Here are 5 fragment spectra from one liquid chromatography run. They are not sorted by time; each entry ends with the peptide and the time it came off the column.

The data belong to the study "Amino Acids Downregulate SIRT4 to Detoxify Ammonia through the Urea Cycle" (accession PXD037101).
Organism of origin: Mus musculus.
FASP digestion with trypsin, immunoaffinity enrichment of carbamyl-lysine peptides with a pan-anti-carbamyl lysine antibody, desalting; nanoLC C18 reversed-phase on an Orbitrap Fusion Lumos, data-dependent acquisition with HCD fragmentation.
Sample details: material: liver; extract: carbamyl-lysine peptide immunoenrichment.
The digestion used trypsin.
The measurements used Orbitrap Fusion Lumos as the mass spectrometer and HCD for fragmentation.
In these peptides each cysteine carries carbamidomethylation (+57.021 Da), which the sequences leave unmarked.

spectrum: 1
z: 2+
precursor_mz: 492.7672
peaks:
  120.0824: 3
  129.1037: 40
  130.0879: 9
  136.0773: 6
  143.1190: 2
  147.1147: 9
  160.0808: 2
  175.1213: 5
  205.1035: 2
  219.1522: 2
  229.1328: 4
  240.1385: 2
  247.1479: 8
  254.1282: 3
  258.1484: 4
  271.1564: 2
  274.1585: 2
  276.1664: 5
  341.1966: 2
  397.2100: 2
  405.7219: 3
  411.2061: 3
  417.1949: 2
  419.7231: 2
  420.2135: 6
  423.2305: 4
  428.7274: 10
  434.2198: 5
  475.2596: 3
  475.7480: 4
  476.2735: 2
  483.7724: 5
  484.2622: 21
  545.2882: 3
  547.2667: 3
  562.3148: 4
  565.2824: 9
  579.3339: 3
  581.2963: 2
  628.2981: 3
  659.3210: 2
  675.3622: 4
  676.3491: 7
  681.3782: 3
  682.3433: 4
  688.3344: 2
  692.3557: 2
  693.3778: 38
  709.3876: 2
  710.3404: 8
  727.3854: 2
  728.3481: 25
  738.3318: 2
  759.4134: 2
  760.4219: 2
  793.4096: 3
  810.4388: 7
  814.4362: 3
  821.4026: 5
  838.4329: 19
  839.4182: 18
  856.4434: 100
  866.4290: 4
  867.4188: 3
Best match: KYNRFEK - high
Peak annotations:
Imm-F	120.0824
y1-H2O	129.1037
y1-NH3	130.0879
Imm-Y	136.0773
y1	147.1147
y2-H2O	258.1484
int NR	271.1564
b2-H2O	274.1585
b6-NH3(2+)	411.2061
b6(2+)	419.7231
y6-NH3(2+)	420.2135
y3	423.2305
y6(2+)	428.7274
int YNR	434.2198
precursor-H2O(2+)	483.7724
precursor-NH3(2+)	484.2622
b4-NH3	545.2882
int NRFE	547.2667
b4	562.3148
y4	579.3339
y5-H2O	675.3622
y5-NH3	676.3491
b5-NH3	692.3557
y5	693.3778
b5	709.3876
a6	810.4388
b6-NH3	821.4026
b6	838.4329
y6-NH3	839.4182
y6	856.4434
RT: 8.1 min

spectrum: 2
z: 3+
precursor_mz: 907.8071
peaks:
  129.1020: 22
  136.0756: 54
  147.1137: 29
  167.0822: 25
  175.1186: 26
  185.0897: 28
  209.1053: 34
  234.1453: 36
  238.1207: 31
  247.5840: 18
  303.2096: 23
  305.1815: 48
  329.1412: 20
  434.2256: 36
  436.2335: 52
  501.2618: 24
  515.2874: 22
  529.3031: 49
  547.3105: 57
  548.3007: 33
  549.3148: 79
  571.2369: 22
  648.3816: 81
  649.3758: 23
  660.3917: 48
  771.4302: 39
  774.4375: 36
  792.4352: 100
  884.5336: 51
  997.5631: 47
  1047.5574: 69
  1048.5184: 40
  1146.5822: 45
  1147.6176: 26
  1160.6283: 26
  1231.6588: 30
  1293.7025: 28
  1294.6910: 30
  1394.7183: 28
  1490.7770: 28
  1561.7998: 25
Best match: HANLLVGSPSALADQTTEQQLLEASK - high
Peak annotations:
y1-H2O	129.1020
y1	147.1137
b2	209.1053
y2	234.1453
y3	305.1815
y4	434.2256
b4	436.2335
b11-H2O(2+)	515.2874
y5-H2O	529.3031
y5	547.3105
b5	549.3148
b6	648.3816
y6	660.3917
y7-NH3	771.4302
b8-H2O	774.4375
b8	792.4352
b11	1047.5574
y10	1146.5822
b12	1160.6283
b13	1231.6588
y14	1561.7998
RT: 43.2 min

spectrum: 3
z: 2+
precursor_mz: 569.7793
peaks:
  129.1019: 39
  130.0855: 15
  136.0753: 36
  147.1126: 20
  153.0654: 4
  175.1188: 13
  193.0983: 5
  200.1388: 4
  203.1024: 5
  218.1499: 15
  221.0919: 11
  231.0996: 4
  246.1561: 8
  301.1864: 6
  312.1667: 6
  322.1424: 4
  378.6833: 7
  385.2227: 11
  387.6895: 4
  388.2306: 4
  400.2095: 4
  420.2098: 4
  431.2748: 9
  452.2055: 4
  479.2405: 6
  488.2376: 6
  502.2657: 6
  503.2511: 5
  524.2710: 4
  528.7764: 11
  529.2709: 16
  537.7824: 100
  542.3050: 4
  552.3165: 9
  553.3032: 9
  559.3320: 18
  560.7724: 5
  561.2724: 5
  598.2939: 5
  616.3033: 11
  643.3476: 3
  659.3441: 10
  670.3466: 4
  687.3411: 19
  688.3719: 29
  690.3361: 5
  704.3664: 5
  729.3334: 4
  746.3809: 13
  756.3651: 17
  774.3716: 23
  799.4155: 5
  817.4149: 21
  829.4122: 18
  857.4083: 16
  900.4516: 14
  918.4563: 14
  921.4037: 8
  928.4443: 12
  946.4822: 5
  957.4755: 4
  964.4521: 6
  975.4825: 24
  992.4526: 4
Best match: RLDSGSASM(ox)AK - high
Peak annotations:
y1-H2O	129.1019
y1-NH3	130.0855
y1	147.1126
y2-H2O	200.1388
y2	218.1499
y3-CH4SO	301.1864
b8-H2O(2+)	378.6833
b3	385.2227
b8(2+)	387.6895
b9-H2O(2+)	452.2055
b5	529.2709
precursor-CH4SO(2+)	537.7824
precursor-H2O(2+)	560.7724
precursor-H2O(2+) M+1	561.2724
b6-H2O	598.2939
b6	616.3033
a7	659.3441
b7	687.3411
y8-CH4SO	690.3361
a8	746.3809
b8-H2O	756.3651
b8	774.3716
b9-CH4SO	857.4083
y10-CH4SO	918.4563
b9	921.4037
b10-CH4SO	928.4443
a10	964.4521
b10	992.4526
RT: 12.4 min

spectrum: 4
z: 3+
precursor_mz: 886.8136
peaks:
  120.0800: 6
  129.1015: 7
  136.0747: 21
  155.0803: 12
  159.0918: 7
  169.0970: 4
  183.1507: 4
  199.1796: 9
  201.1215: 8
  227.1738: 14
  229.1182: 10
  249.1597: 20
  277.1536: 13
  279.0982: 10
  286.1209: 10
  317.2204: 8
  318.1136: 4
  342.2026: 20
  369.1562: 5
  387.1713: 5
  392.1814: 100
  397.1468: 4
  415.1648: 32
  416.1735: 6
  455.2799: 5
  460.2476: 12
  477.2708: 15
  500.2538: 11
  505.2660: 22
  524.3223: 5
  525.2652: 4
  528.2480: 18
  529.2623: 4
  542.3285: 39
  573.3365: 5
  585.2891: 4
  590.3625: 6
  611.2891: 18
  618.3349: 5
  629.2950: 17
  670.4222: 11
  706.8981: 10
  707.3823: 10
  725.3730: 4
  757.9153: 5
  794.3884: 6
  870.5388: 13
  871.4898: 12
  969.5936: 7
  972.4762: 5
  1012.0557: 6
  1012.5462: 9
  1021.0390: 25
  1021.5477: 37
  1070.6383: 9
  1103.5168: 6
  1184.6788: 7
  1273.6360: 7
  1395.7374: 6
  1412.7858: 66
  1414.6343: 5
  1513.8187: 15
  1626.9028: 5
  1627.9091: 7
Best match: LYDLLPGMELTPMNTVSLKPQGIK - high
Peak annotations:
y1-H2O	129.1015
Imm-Y	136.0747
int PG	155.0803
int LL-CO	199.1796
int TV	201.1215
int LL	227.1738
int DL	229.1182
a2	249.1597
b2	277.1536
int YD	279.0982
int PGM	286.1209
y3	317.2204
int DLL	342.2026
b3	392.1814
int PGME	415.1648
a4	477.2708
b4	505.2660
int PGMEL	528.2480
y5	542.3285
int PGMELT	629.2950
y6	670.4222
y13(2+)	706.8981
y8	870.5388
y9	969.5936
y19-H2O(2+)	1012.0557
y19-NH3(2+)	1012.5462
y19(2+)	1021.0390
y19(2+) M+1	1021.5477
y10	1070.6383
y11	1184.6788
y13	1412.7858
y14	1513.8187
y15	1626.9028
y15 M+1	1627.9091
RT: 53.2 min

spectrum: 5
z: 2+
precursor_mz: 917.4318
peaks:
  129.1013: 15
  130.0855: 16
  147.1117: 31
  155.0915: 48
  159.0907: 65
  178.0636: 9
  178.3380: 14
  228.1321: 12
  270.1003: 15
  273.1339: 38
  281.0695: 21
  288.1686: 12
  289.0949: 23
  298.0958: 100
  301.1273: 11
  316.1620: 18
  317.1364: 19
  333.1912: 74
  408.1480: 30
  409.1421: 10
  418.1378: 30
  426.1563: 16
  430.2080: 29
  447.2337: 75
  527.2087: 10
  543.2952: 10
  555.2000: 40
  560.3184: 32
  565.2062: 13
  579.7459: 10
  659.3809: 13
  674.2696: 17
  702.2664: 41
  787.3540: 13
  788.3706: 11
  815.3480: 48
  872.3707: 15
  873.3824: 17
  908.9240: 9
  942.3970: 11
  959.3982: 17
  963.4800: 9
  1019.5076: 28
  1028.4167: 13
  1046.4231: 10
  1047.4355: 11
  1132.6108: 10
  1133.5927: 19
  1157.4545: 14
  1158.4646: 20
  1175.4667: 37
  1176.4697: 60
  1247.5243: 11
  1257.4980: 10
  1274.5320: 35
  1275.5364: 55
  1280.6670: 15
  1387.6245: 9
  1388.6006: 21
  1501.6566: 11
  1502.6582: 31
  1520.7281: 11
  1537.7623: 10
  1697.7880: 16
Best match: HCQEFLGSSEVINWK - high
Peak annotations:
y1-H2O	129.1013
y1-NH3	130.0855
y1	147.1117
Imm-W	159.0907
int IN	228.1321
a2	270.1003
int NW-CO	273.1339
int CQ	289.0949
b2	298.0958
int NW	301.1273
y2-NH3	316.1620
y2	333.1912
b3-H2O	408.1480
int CQE	418.1378
b3	426.1563
y3-NH3	430.2080
y3	447.2337
y4-NH3	543.2952
b4	555.2000
y4	560.3184
int CQEF	565.2062
y5	659.3809
a5	674.2696
b5	702.2664
a6	787.3540
b6	815.3480
b7	872.3707
precursor-NH3(2+)	908.9240
b8	959.3982
y9	1019.5076
b9-H2O	1028.4167
b9	1046.4231
b9 M+1	1047.4355
y10	1132.6108
b10-H2O	1157.4545
b10-NH3	1158.4646
b10	1175.4667
b11-NH3	1257.4980
b11	1274.5320
b11 M+1	1275.5364
b12	1387.6245
b13	1501.6566
RT: 38.2 min